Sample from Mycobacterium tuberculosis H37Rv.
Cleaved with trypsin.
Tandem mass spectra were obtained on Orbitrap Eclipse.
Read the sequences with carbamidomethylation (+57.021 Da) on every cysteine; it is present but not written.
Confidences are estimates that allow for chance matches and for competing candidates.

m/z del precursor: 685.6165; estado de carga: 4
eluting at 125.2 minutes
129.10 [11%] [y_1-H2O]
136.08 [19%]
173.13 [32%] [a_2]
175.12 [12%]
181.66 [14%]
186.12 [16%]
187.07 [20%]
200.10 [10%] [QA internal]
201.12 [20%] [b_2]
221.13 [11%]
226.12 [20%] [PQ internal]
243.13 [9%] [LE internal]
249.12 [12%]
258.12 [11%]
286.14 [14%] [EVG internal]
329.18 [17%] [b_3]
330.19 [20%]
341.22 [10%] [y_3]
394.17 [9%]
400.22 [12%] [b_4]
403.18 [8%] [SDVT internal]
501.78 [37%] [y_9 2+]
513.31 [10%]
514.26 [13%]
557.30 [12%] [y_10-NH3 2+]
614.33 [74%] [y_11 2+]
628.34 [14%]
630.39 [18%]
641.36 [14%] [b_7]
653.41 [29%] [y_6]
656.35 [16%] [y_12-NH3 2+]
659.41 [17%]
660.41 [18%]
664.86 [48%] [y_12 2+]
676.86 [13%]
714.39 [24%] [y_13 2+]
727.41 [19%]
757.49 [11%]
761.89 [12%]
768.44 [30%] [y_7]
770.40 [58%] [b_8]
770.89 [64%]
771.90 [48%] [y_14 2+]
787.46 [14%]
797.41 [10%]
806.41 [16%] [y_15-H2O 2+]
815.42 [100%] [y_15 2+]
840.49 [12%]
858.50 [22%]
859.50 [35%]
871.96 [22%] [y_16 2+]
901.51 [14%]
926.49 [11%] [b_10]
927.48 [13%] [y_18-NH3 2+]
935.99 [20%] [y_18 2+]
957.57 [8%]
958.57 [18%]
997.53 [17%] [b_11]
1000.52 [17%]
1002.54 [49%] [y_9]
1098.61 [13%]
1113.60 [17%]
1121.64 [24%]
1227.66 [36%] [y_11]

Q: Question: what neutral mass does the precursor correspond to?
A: 2738.437 Da, found by subtracting 1.00728 from the m/z and multiplying the difference by 4.

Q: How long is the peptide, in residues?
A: Residues: 27.

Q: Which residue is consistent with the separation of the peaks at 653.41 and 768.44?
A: Difference 115.03, in line with asparagine (N) with deamidation (residue mass 115.03).

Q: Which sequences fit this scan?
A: SLQAAGLEVGAISDVTPQPHN(+0.98)GVRPPK (99%)

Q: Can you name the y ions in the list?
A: y3, y6, y7, y9, y11, y12, y13, y14, y15, y16 and y18.